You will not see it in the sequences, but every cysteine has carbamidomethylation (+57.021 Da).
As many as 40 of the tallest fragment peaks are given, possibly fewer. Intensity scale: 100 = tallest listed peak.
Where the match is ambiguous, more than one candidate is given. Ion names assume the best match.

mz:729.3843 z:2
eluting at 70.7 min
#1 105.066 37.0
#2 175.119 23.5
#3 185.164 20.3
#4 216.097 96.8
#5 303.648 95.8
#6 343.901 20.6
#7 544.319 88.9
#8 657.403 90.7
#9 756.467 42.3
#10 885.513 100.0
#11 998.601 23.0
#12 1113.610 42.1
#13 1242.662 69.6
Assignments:
175.119,y1
544.319,y6
657.403,y7
756.467,y8
885.513,y9
998.601,y10
1113.610,y11
1242.662,y12
216.097,b2
Matches:
* SQEDIEVLGAGALR - 0.99
Bond coverage: 8 of 13
Organism: Streptococcus mutans
Precursor neutral mass: 1456.754 Da
Order taken from the database: S1-Q2, G9-L13

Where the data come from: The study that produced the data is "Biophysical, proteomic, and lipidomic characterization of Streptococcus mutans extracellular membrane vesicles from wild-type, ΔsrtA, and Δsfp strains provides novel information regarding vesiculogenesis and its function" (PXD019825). The analysed material came from Streptococcus mutans serotype C. Proteolysis was carried out with trypsin. Acquisition was done on Q Exactive HF.